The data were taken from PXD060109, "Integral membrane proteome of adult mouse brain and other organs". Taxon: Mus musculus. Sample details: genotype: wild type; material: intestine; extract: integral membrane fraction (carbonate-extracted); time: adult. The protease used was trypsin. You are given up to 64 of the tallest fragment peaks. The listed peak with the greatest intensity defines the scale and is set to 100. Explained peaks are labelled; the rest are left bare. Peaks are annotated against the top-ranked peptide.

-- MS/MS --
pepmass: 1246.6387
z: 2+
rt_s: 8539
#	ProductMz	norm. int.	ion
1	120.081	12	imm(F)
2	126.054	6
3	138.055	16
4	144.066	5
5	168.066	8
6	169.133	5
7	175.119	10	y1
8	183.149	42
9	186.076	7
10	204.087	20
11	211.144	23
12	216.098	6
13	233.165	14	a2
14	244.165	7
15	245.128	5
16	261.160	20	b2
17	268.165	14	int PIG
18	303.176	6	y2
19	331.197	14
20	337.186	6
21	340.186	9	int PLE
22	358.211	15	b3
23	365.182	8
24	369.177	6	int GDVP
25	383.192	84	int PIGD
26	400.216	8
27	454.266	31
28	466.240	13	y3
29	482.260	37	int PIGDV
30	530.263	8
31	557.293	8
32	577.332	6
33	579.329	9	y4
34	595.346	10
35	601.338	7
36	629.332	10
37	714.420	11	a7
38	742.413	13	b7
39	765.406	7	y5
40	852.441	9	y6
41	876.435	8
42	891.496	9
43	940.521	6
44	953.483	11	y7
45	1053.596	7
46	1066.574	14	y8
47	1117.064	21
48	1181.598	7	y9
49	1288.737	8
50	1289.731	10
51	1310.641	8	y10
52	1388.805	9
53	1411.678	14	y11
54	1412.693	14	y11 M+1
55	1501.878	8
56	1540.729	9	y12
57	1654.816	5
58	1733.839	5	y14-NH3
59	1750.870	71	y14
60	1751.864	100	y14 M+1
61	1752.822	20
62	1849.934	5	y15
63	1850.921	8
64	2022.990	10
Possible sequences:
1) IFPIGDVPLETEDLTSWLYQR, probability 99%
PTMs: none; Calculated monoisotopic mass: 2491.2635 Da; Intensity explained: 58%; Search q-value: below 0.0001; From protein: Acyl-CoA:lysophosphatidylglycerol acyltransferase 1 (Lpgat1, Q91YX5); Protein positions: 286-306; Order not shown by the fragments: I1-F2, I4-D6, P8-L9